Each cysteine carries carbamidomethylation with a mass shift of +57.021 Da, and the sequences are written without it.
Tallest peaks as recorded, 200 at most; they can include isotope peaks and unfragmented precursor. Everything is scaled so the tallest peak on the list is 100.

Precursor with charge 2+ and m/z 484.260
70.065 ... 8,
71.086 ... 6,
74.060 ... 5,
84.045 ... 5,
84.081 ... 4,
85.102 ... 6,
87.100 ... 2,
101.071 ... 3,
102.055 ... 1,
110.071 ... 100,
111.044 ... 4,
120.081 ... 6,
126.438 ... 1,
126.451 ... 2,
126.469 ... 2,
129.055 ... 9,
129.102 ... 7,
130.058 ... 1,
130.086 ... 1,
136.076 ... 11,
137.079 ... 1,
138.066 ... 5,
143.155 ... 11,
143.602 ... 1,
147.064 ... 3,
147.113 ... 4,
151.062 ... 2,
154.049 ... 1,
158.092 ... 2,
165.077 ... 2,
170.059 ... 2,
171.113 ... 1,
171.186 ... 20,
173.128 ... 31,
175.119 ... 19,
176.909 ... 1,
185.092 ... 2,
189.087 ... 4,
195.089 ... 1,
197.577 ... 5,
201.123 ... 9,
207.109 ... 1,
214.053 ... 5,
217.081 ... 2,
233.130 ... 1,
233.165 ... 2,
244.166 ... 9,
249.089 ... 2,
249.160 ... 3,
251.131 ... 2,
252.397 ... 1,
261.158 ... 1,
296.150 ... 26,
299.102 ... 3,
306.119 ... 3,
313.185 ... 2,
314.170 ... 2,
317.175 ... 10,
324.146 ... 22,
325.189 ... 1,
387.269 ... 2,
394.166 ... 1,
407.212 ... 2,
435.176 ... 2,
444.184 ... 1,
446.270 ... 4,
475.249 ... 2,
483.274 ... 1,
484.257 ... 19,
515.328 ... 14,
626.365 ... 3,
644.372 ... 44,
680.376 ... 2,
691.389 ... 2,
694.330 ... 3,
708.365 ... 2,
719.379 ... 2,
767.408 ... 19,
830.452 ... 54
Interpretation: HWEQLVR
Assignment confidence: very high
Lower-ranked matches: none
Elemental formula: C44H66N14O11; Calculated mass: 966.5035 Da; Explained intensity: 55%; Backbone bonds with an ion: 6 of 6; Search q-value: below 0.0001; Protein match: Peptidase A1 domain-containing protein (SMACR_07843, A0A8S8ZLD4); Protein's organism: Sordaria macrospora; Neutral mass: 966.505 Da
Assigned peaks: {"110.071": "imm. H", "830.452": "y6", "644.372": "y5", "296.150": "a2", "324.146": "b2", "484.257": "parent++", "175.119": "y1", "515.328": "y4", "84.045": "imm. E-H2O", "101.071": "imm. Q", "694.330": "b5", "626.365": "y5-H2O", "387.269": "y3", "435.176": "b3-H2O", "158.092": "y1-NH3", "407.212": "y6-NH3++", "475.249": "parent-H2O++", "444.184": "WEQ internal", "102.055": "imm. E"}

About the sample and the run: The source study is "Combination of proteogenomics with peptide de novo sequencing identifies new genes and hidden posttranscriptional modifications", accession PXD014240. Sample organism: Sordaria macrospora. Experimental condition: strain: R19027 (wild type); genotype: wild type; genome: PRJNA391581; material: mycelium; time: 7 days; medium: BMM liquid medium; method: trypsin digestion, pH 8. Digestion of the proteins employed trypsin.